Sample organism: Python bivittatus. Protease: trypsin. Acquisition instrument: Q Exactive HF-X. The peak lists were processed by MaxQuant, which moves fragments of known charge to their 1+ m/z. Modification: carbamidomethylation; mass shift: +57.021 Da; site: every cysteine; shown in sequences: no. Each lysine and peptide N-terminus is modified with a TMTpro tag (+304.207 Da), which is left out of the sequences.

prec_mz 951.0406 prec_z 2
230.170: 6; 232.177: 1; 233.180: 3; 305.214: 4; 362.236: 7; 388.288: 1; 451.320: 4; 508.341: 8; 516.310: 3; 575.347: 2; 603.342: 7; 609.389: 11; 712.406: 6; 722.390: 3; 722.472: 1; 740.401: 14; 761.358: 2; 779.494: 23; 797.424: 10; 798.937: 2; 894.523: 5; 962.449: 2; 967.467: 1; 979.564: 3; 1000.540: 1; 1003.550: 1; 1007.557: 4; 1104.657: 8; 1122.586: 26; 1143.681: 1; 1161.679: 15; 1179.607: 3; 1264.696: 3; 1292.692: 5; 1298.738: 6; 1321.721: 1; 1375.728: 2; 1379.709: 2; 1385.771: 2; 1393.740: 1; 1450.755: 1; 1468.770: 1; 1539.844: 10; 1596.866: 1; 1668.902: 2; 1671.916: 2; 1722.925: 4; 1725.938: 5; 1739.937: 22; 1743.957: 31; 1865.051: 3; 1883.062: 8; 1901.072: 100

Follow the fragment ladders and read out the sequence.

Precursor m/z 951.0406, charge 2+, neutral mass 1900.067 Da.

We read the y series from the C-terminus, starting from water plus a proton (19.018):
y1 451.320: +432.302 = K(+304.21)
y2 508.341: +57.021 = G
y3 609.389: +101.048 = T
y4 722.472: +113.083 = L/I
y5 779.494: +57.022 = G
y6 894.523: +115.029 = D
y8 1104.657: +210.134 = maybe L/I + P; order not shown
y9 1161.679: +57.022 = G
y10 1298.738: +137.059 = H
y11 1385.771: +87.033 = S
y13 1539.844: +154.073 = maybe G + P; order not shown
What is left from the last y ion to MH+: 361.23 = G with the terminal +304.21

We read the b series from the N-terminus, starting from a proton (1.007):
b1 362.236: +361.229 = G with the terminal +304.21
b3 516.310: +154.074 = maybe G + P; order not shown
b4 603.342: +87.032 = S
b5 740.401: +137.059 = H
b6 797.424: +57.023 = G
b8 1007.557: +210.133 = maybe L/I + P; order not shown
b9 1122.586: +115.029 = D
b10 1179.607: +57.021 = G
b11 1292.692: +113.085 = L/I
b12 1393.740: +101.048 = T
b13 1450.755: +57.015 = G
Going from the last b ion to the whole peptide (MH+ minus water): 432.31 = K(+304.21)

These singly charged ions give only part of the sequence: G[154.074 Da]SHG[210.133 Da]DGLTGK. L stands for leucine or isoleucine, which have the same mass.

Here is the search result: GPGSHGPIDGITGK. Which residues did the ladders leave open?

154.074 = PG (calculated 154.074)
210.133 = PI (calculated 210.137)
Total: 1900.066 Da calculated, 1900.067 Da from the precursor.

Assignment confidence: 99%
Identified fragments: {"451.320": "y1", "508.341": "y2", "609.389": "y3", "722.472": "y4", "779.494": "y5", "894.523": "y6", "1104.657": "y8", "1161.679": "y9", "1298.738": "y10", "1385.771": "y11", "1539.844": "y13", "362.236": "b1", "516.310": "b3", "603.342": "b4", "740.401": "b5", "797.424": "b6", "1007.557": "b8", "1122.586": "b9", "1179.607": "b10", "1292.692": "b11", "1393.740": "b12", "1450.755": "b13", "722.390": "b5-H2O", "1375.728": "b12-H2O", "575.347": "a4", "712.406": "a5", "979.564": "a8", "1264.696": "a11", "1901.072": "parent", "305.214": "cleaved tag"}